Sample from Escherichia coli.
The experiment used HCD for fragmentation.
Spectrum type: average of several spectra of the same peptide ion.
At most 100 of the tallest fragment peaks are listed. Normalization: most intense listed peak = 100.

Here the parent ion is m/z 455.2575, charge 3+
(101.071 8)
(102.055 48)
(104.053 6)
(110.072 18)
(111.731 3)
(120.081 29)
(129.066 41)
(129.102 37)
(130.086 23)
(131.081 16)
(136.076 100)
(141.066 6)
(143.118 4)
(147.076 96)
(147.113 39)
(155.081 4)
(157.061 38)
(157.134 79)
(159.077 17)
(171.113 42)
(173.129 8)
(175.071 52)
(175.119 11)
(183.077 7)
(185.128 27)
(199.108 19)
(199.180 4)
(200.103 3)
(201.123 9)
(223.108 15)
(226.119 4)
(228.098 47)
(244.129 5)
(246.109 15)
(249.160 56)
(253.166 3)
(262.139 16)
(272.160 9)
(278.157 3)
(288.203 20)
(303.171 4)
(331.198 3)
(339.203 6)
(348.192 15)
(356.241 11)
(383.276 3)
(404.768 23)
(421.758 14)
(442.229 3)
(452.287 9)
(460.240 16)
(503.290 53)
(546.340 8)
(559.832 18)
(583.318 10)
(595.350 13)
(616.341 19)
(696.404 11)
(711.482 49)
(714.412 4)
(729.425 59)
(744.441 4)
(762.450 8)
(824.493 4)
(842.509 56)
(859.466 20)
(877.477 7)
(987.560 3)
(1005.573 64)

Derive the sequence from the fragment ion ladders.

In neutral form, the 3+ precursor at m/z 455.2575 has a mass of 1362.751 Da.

With water plus a proton (19.018) as the starting point, the y ladder from the C-terminus reads:
y1 147.113: +128.095 = K
y2 262.139: +115.026 = perhaps D
y4 460.240: +198.101 = a gap that could be P + T
y5 616.341: +156.101 = R
y6 729.425: +113.084 = L/I
y7 842.509: +113.084 = L/I
y8 1005.573: +163.064 = Y
MH+ - last y ion: 358.18 = residues left unassigned

Series: b; read from: N-terminus; start: a proton (1.007):
b2 175.071: +174.064 = a gap that could be A + C, or S + S
b3 246.109: +71.038 = A

The complement of y 1005.573 lies 113.08 from b 246.109: L/I

So far the sequence reads [174.064 Da]ALYLLR[198.101 Da][115.026 Da]K, with masses in place of the unread parts. L = Leu or Ile.

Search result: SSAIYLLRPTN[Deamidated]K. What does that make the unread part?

174.064 Da is SS, whose residues add up to 174.064.
198.101 Da is PT, whose residues add up to 198.100.
115.026 Da is N[Deamidated], whose residues add up to 115.027.
Peptide mass: 1362.751 Da (calculated).

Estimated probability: 0.99
Peak assignments: 147.11 = y1, 262.14 = y2, 460.24 = y4, 616.34 = y5, 729.43 = y6, 842.51 = y7, 421.76 = y7²⁺, 1005.57 = y8, 503.29 = y8²⁺, 559.83 = y9²⁺, 595.35 = y10²⁺, 175.07 = b2, 246.11 = b3, 129.10 = y1-H2O, 130.09 = y1-NH3, 244.13 = y2-H2O, 442.23 = y4-H2O, 824.49 = y7-H2O, 987.56 = y8-H2O, 157.06 = b2-H2O, 228.10 = b3-H2O, 147.08 = a2, 131.08 = int SA-CO, 141.07 = int SA-H2O, 157.13 = int AI-CO, 159.08 = int SA, 171.11 = int PT-CO, 185.13 = int AI, 199.11 = int PT, 272.16 = int SAI, 348.19 = int AIY, 383.28 = int LLR, 546.34 = int YLLR, 136.08 = Imm-Y